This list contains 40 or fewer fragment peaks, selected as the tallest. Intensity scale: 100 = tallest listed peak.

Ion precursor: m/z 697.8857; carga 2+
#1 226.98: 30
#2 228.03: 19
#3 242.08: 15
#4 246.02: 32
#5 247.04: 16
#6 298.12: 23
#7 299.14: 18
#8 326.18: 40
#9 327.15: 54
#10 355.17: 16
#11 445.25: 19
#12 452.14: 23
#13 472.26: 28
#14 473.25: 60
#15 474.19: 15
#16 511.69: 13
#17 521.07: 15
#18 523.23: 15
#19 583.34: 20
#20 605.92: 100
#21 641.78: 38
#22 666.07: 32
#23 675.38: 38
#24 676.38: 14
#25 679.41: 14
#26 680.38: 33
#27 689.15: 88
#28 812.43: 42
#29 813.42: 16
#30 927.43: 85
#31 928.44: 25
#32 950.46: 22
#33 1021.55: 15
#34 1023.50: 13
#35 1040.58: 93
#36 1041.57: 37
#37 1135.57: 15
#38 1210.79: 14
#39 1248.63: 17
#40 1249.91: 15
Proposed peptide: IAGILDHTEANLK
Assignment confidence: near certain, 99%
PTMs: none; Elemental formula: C61H103N17O20; Calculated mass: 1393.7565 Da; Explained intensity: 61%; Bond coverage: 11 of 12; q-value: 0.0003; Source protein: Cytochrome c oxidase subunit 2 (HNR31_000893, A0A7V9Z538); Position in protein: 303-315; Protein's organism: Thermaerobacillus caldiproteolyticus
Peaks accounted for: b3 242.08; b4 355.17; y4 445.25; y9++ 521.07; b6 583.34; y11++ 605.92; y12++ 641.78; y6 675.38; y6 M+1 676.38; precursor-H2O++ 689.15; y7 812.43; y7 M+1 813.42; y8 927.43; y8 M+1 928.44; b9 950.46; b10 1021.55; y9-NH3 1023.50; y9 1040.58; y9 M+1 1041.57; b11 1135.57; y11 1210.79; b12 1248.63

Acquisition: The sample material stems from Thermaerobacillus caldiproteolyticus. The sample: strain: 1A02591; material: culture supernatant (secretome); medium: casein medium (0.3% casein, 0.2% yeast extract, artificial seawater, pH 7.5); time: 12 h growth at 55°C; extract: TCA/acetone precipitated proteins, trypsin digest; genome: JAEILW000000000. Proteins were subjected to digestion with trypsin. The instrument was LTQ Orbitrap Elite, and the fragmentation method was CID. The fragment scans are low resolution (about ±0.5 m/z).